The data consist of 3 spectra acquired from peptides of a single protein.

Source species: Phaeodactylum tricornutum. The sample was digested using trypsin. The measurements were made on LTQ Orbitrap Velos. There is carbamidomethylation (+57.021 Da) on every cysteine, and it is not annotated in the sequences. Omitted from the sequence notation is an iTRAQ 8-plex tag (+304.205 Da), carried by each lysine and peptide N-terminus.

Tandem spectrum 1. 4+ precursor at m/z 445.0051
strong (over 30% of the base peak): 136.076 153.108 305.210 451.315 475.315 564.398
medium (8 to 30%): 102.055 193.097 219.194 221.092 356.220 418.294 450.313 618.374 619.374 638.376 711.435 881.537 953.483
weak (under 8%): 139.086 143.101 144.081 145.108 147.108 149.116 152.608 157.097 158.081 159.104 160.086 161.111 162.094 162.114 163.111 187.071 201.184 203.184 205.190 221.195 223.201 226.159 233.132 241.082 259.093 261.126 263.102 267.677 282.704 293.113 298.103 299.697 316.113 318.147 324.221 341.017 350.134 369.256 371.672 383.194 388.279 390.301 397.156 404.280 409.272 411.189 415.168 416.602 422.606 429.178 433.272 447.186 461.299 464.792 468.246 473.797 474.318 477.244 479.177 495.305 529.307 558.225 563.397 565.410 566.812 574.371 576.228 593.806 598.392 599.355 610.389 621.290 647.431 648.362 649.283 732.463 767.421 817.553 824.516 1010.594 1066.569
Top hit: IGYEEGLM[Oxidation]IK
How sure: 99%
Matched peaks: 102.06 [Imm-E] | 136.08 [Imm-Y] | 187.07 [EG internal] | 193.10 [GY-CO internal] | 221.09 [GY internal] | 226.16 [y1^2] | 233.13 [LM[Oxidation]-CO internal] | 241.08 [EE-H2O internal] | 259.09 [EE internal] | 261.13 [LM[Oxidation] internal] | 282.70 [y2^2] | 293.11 [YE internal] | 298.10 [EEG-H2O internal] | 305.21 [cleaved tag] | 316.11 [EEG internal] | 318.15 [GLM[Oxidation] internal] | 324.22 [y3-CH4SO^2] | 350.13 [GYE internal] | 356.22 [y3^2] | 390.30 [a1] | 418.29 [b1] | 447.19 [EGLM[Oxidation] internal] | 451.32 [y1] | 475.32 [b2] | 479.18 [GYEE internal] | 564.40 [y2] | 638.38 [b3] | 647.43 [y3-CH4SO] | 711.44 [y3] | 767.42 [b4] | 824.52 [y4] | 881.54 [y5] | 953.48 [b6] | 1066.57 [b7]

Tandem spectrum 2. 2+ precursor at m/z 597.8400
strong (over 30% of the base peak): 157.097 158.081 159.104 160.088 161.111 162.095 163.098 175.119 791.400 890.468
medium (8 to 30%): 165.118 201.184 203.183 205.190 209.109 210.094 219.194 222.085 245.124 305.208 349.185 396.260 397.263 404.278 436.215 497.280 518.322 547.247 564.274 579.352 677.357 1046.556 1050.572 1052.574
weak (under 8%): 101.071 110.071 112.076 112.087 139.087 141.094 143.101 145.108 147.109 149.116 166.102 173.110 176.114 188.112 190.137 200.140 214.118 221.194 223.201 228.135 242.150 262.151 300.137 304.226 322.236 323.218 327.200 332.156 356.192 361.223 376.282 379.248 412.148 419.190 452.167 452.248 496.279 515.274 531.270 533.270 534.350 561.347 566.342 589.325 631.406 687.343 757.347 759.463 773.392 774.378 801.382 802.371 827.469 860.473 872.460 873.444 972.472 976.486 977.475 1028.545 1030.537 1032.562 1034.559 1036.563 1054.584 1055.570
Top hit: VNLQSSSR
How sure: 99%
Matched peaks: 101.07 [Imm-Q] | 112.09 [Imm-R-NH3] | 175.12 [y1] | 245.12 [y2-NH3] | 262.15 [y2] | 332.16 [y3-NH3] | 349.19 [y3] | 376.28 [a1] | 404.28 [b1] | 419.19 [y4-NH3] | 436.22 [y4] | 518.32 [b2] | 547.25 [y5-NH3] | 564.27 [y5] | 589.33 [precursor-NH3^2] | 631.41 [b3] | 677.36 [y6] | 759.46 [b4] | 773.39 [y7-H2O] | 774.38 [y7-NH3] | 791.40 [y7]

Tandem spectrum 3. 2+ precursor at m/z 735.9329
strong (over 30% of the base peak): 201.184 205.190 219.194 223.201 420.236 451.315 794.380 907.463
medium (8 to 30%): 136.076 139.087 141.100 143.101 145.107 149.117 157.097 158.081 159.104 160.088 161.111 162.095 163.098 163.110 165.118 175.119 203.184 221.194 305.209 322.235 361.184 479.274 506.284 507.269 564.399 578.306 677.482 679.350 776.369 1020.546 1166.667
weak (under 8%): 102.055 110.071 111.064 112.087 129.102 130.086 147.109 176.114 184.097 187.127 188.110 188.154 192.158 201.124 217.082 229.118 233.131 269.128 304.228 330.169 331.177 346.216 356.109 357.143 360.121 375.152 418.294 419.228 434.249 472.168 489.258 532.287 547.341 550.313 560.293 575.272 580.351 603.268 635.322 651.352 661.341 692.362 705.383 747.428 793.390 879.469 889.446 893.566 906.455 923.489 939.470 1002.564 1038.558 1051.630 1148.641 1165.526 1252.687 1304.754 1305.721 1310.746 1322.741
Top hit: DSATDLLK
How sure: 99%
Matched peaks: 305.21 [cleaved tag] | 375.15 [SATD internal] | 420.24 [b1] | 451.32 [y1] | 479.27 [a2] | 489.26 [b2-H2O] | 507.27 [b2] | 550.31 [a3] | 560.29 [b3-H2O] | 564.40 [y2] | 578.31 [b3] | 661.34 [b4-H2O] | 677.48 [y3] | 679.35 [b4] | 776.37 [b5-H2O] | 794.38 [b5] | 879.47 [a6] | 889.45 [b6-H2O] | 907.46 [b6] | 1020.55 [b7] | 1051.63 [y7]

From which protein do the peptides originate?
Acetyl-coa carboxylase (ACC1, B7G7S4).